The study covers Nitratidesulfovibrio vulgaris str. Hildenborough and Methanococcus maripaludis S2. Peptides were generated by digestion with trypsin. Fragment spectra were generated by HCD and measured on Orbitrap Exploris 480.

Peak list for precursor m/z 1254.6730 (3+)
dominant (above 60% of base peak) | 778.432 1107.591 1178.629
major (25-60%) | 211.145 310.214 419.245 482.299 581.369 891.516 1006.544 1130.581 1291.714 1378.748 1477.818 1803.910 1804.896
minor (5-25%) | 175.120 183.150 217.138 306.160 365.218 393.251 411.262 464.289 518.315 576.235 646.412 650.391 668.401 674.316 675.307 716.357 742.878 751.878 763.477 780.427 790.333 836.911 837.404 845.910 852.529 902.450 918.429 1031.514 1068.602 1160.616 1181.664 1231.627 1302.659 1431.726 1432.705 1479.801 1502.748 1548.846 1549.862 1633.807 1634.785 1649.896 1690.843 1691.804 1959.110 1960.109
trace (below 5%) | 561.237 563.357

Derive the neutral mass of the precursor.
That works out to 3760.997 Da: (m/z − 1.00728) × 3.

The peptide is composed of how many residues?
35 residues.

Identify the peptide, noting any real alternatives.
MIDTDVDKIVTAEAMGIPIVTAVSIATDIPYVIMR, probability 0.99

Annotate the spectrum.
175.120 is y1+; 306.160 is y2+; 419.245 is y3+; 518.315 is y4+; 778.432 is y6+; 891.516 is y7+; 1006.544 is y8+; 1107.591 is y9+; 1178.629 is y10+; 1291.714 is y11+; 1378.748 is y12+; 1477.818 is y13+; 1548.846 is y14+; 1649.896 is y15+; 1959.110 is y18+; 576.235 is b5+; 675.307 is b6+; 790.333 is b7+; 918.429 is b8+; 1031.514 is b9+; 1130.581 is b10+; 1231.627 is b11+; 1302.659 is b12+; 716.357 is b13++; 1502.748 is b14+; 751.878 is b14++; 845.910 is b16++; 1803.910 is b17+; 902.450 is b17++; 1160.616 is y10-H2O+; 742.878 is b14-H2O++; 836.911 is b16-H2O++; 217.138 is a2+; 183.150 is int IP-CO; 211.145 is int IP; 310.214 is int PIV; 411.262 is int PIVT; 482.299 is int PIVTA; 581.369 is int PIVTAV; 1549.862 is y14+ isotope; 1960.109 is y18+ isotope

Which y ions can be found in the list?
y1, y2, y3, y4, y6, y7, y8, y9, y10, y11, y12, y13, y14, y15 and y18.

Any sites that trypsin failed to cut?
1, after K8.

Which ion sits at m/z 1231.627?
The ion at m/z 1231.627 is b11+, corresponding to the first 11 residues (MIDTDVDKIVT), charge 1+.

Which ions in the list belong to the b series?
b5, b6, b7, b8, b9, b10, b11, b12, b13, b14, b16 and b17.